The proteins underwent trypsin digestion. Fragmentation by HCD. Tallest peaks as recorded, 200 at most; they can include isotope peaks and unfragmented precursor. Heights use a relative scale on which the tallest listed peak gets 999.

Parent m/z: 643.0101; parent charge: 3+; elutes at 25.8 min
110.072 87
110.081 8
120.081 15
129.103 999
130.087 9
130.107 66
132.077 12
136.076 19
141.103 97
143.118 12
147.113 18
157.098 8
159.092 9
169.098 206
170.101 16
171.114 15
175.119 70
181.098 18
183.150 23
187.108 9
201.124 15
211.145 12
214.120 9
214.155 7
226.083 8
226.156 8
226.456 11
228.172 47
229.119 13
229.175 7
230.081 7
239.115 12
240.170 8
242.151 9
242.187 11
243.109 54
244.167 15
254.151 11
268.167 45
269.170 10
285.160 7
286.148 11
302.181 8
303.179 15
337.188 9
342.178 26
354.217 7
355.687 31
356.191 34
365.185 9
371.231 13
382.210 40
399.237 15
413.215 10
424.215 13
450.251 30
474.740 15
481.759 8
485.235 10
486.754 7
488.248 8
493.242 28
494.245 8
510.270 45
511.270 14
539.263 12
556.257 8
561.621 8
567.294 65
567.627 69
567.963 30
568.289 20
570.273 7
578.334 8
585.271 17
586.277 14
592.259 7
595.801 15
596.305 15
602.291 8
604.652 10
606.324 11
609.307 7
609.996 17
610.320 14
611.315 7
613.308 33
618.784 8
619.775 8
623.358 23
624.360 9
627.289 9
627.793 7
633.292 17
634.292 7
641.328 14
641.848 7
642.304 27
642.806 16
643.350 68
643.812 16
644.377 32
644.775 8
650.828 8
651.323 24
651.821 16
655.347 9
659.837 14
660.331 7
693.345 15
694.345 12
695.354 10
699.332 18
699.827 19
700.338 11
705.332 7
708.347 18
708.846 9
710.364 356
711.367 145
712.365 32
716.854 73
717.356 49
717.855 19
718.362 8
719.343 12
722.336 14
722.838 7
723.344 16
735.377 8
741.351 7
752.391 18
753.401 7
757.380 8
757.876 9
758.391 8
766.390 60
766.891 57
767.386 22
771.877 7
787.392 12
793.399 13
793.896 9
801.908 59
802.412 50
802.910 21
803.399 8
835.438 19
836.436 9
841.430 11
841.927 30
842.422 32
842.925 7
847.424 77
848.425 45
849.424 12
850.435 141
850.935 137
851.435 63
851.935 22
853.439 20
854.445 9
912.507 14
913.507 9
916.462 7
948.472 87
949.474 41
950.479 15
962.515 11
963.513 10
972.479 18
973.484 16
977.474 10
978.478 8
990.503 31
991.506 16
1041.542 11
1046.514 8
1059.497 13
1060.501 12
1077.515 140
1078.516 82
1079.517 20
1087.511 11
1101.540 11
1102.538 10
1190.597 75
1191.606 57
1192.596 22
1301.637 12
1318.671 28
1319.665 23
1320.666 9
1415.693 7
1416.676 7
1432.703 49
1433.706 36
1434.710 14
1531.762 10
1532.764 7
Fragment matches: 175.119 -> y1, 303.179 -> y2, 450.251 -> y3, 613.308 -> y4, 710.364 -> y5, 355.687 -> y5(2+), 847.424 -> y6, 424.215 -> y6(2+), 948.472 -> y7, 474.740 -> y7(2+), 1077.515 -> y8, 539.263 -> y8(2+), 1190.597 -> y9, 595.801 -> y9(2+), 659.837 -> y10(2+), 1432.703 -> y11, 716.854 -> y11(2+), 1531.762 -> y12, 766.390 -> y12(2+), 801.908 -> y13(2+), 850.435 -> y14(2+), 567.294 -> y14(3+), 228.172 -> b2, 693.345 -> y5-17, 1059.497 -> y8-18, 1301.637 -> y10-17, 650.828 -> y10-18(2+), 651.323 -> y10-17(2+), 708.347 -> y11-17(2+), 757.380 -> y12-18(2+), 757.876 -> y12-17(2+), 793.399 -> y13-17(2+), 841.430 -> y14-18(2+), 841.927 -> y14-17(2+), 211.145 -> b2-17, 141.103 -> int(PA-28), 143.118 -> int(AV-28), 169.098 -> int(PA), 171.114 -> int(AV), 214.120 -> int(VN), 214.155 -> int(QI-28), 226.156 -> int(KP), 239.115 -> int(TH), 242.151 -> int(QI), 243.109 -> int(NQ), 268.167 -> int(PAV), 342.178 -> int(VNQ), 382.210 -> int(PAVN), 413.215 -> int(AVNQ), 485.235 -> int(NQIE), 510.270 -> int(PAVNQ), 623.358 -> int(PAVNQI), 110.072 -> imm H, 120.081 -> imm F, 136.076 -> imm Y, 170.101 -> int(PA) iso1, 229.175 -> b2 iso1, 269.170 -> int(PAV) iso1, 511.270 -> int(PAVNQ) iso1, 567.627 -> y14(3+) iso1, 567.963 -> y14(3+) iso2, 596.305 -> y9(2+) iso1, 624.360 -> int(PAVNQI) iso1, 651.821 -> y10-17(2+) iso1, 694.345 -> y5-17 iso1, 695.354 -> y5-17 iso2, 708.846 -> y11-17(2+) iso1, 711.367 -> y5 iso1, 712.365 -> y5 iso2, 717.356 -> y11(2+) iso1, 717.855 -> y11(2+) iso2, 718.362 -> y11(2+) iso3, 766.891 -> y12(2+) iso1, 767.386 -> y12(2+) iso2, 793.896 -> y13-17(2+) iso1, 802.412 -> y13(2+) iso1, 802.910 -> y13(2+) iso2, 842.422 -> y14-17(2+) iso1, 842.925 -> y14-17(2+) iso2, 848.425 -> y6 iso1, 849.424 -> y6 iso2, 850.935 -> y14(2+) iso1, 851.435 -> y14(2+) iso2, 851.935 -> y14(2+) iso3, 949.474 -> y7 iso1, 950.479 -> y7 iso2, 1060.501 -> y8-18 iso1, 1078.516 -> y8 iso1, 1079.517 -> y8 iso2, 1191.606 -> y9 iso1, 1433.706 -> y11 iso1, 1434.710 -> y11 iso2, 1532.764 -> y12 iso1
Candidate sequences:
#1 VKPAVNQIETHPYFQR - secure
Modifications: none | Chemical formula: C88H135N25O24 | Monoisotopic mass: 1926.0112 Da | Matched intensity: 60% | Backbone bonds with an ion: 14 of 15 | Measured neutral mass: 1926.008 Da | Residues the ladder does not order: V1-K2